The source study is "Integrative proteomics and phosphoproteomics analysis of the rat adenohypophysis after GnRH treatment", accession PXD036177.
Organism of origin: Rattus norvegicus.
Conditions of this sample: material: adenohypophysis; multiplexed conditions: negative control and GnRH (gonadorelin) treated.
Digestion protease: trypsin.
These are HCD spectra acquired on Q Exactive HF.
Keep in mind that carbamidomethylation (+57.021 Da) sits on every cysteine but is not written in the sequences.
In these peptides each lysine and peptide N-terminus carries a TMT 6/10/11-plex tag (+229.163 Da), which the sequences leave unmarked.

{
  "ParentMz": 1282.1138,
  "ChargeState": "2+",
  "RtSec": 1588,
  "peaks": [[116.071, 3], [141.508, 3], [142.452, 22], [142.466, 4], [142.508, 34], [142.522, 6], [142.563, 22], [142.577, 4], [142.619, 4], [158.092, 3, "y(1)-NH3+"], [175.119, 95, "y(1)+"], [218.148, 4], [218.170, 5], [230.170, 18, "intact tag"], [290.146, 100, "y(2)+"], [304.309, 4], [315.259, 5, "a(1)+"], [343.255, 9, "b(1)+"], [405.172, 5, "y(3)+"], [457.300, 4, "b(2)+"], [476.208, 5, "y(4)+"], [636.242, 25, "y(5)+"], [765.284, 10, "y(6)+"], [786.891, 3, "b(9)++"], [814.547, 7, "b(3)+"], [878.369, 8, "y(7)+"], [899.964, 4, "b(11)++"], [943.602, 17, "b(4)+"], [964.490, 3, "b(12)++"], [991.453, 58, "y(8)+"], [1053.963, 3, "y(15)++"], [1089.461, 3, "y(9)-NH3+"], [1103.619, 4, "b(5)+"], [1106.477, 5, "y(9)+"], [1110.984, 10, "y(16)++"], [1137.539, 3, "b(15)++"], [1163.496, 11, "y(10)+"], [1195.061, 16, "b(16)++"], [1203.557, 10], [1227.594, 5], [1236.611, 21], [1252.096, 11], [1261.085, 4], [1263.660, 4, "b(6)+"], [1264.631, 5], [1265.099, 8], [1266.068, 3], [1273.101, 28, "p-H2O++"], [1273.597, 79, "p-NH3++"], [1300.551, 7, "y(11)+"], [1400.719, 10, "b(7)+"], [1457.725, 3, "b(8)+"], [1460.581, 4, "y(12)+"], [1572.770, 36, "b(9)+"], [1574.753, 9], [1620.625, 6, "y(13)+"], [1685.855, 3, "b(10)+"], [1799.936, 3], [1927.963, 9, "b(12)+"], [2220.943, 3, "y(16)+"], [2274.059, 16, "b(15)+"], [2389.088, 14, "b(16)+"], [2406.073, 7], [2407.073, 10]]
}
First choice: INKECCHGDLLECADDR
Certainty: 99%
Modifications: only the fixed ones | Formula: C98[13C]8H173N29[15N]2O36S3 | Calculated monoisotopic mass: 2562.2031 Da | Backbone bonds with an ion: 16 of 16 | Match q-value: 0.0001 | Protein: Albumin (Alb, P02770) | Stretches of unproven order: none